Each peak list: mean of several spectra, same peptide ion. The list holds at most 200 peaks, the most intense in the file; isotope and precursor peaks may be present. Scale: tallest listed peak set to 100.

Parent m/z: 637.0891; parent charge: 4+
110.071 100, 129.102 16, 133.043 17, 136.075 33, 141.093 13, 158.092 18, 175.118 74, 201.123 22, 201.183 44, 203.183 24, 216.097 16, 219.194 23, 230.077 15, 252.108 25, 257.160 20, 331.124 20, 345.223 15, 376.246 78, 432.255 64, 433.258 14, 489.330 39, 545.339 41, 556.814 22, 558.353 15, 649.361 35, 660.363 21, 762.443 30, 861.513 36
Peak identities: y1 = 175.118, y3 = 345.223, y4 = 432.255, y5 = 545.339, y6 = 660.363, b1 = 376.246, b2 = 489.330, b3 = 649.361, b4 = 762.443, b5 = 861.513, b7++ = 556.814, y1-NH3 = 158.092, y2-NH3 = 257.160, internal VT = 201.123, internal TN = 216.097, internal ND = 230.077, internal HN = 252.108, internal TND = 331.124, imm(H) = 110.071, imm(C(cam)) = 133.043, y4 isotope = 433.258
Possible sequences:
  (itraq8)-AIC(cam)IVHNETATGVTNDISAVR, 99%
Mods: an iTRAQ 8-plex tag on the N-terminus and carbamidomethylation on C3
Elemental formula: C100[13C]7H181N32[15N]O36S
Bonds covered: 11 of 20
From protein: Serine--glyoxylate aminotransferase (AGT1, Q56YA5)
Organism: Arabidopsis thaliana
Residues the ladder does not order: H6-N7, E8-N15, A19-V20

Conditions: This one is from Arabidopsis thaliana. Ions fragmented via HCD.